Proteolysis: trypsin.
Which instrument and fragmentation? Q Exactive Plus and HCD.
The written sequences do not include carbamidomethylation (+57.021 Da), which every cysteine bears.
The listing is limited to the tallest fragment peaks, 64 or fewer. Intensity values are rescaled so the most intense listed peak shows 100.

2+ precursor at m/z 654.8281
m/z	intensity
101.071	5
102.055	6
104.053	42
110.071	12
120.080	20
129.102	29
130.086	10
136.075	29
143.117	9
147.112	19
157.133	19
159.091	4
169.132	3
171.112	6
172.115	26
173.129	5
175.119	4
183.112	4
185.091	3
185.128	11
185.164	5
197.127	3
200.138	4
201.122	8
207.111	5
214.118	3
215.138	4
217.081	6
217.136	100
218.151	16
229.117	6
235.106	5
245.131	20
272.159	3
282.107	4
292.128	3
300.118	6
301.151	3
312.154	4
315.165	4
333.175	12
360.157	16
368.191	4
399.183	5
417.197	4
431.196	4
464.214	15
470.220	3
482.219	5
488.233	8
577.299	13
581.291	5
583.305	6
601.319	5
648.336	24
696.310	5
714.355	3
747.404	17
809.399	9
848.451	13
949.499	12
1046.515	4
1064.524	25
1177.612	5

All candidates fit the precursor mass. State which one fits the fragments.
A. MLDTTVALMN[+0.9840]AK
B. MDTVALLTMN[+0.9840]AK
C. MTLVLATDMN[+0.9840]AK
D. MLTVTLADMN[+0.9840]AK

MLDTTVALMN[+0.9840]AK (A). Matched b and y ions per candidate: 13 for A, 5 for B, 5 for C and 7 for D.

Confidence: almost certain
Peak identities:
y1	147.112
y2	218.151
y3	333.175
y4	464.214
y5	577.299
y6	648.336
y7	747.404
y8	848.451
y9	949.499
y10	1064.524
y11	1177.612
b2	245.131
b3	360.157
y1-H2O	129.102
y1-NH3	130.086
y2-H2O	200.138
y2-NH3	201.122
y3-H2O	315.165
y10-H2O	1046.515
a2	217.136
int(VA-CO)	143.117
int(AL-CO)	157.133
int(VA)	171.112
int(AL)	185.128
int(DT)	217.081
int(LD)	229.117
int(TVA)	272.159
int(DTTV)	417.197
int(ALMN[+0.9840])	431.196
immonium M	104.053